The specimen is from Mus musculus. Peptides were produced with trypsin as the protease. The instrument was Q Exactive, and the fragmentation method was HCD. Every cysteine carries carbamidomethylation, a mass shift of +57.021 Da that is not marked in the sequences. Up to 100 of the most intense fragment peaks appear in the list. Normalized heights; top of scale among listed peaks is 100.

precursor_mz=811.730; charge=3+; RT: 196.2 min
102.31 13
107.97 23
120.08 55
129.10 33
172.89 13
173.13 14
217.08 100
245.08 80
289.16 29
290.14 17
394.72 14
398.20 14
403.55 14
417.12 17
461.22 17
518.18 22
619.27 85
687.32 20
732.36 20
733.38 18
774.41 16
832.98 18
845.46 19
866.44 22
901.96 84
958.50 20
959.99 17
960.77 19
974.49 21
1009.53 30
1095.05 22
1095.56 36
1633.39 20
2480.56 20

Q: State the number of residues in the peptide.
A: 23 amino acid residues.

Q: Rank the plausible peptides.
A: DEGDTLANSSDLLKELLGTGDNR
Match confidence: 99%
Alternative assignments: n/a

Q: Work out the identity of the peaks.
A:
289.16 → y2
461.22 → y4
619.27 → y6
732.36 → y7
845.46 → y8
974.49 → y9
866.44 → y16^2
901.96 → y17^2
958.50 → y18^2
1095.05 → y21^2
245.08 → b2
417.12 → b4
518.18 → b5
217.08 → a2

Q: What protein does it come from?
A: Proenkephalin-A (Penk, P22005), residues 145 to 167.